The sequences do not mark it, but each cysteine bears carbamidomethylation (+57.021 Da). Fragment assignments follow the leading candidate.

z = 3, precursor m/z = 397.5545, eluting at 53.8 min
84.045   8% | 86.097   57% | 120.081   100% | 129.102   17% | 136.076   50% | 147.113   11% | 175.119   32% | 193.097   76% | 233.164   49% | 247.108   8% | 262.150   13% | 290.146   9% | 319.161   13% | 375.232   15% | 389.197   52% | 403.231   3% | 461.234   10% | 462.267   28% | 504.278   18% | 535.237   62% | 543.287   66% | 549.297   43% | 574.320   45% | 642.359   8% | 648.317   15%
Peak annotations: 175.119 -> y1 +R, 262.150 -> y2 +S, 375.232 -> y3 +L, 462.267 -> y4 +S, 549.297 -> y5 +S, 543.287 -> b5, 642.359 -> b6 +V, 84.045 -> imm E-H2O, 86.097 -> imm L/I
Top hit: TRVGEVSSLSR, confident
Cleavages seen: 6 of 10; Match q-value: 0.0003; Observed mass: 1189.642 Da; Order not fixed by the main ion series: T1-E5

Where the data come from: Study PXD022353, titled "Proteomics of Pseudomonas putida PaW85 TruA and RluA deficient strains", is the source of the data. organism=Pseudomonas putida KT2440. The peptides come from proteins digested with trypsin. Acquisition was done on LTQ Orbitrap XL.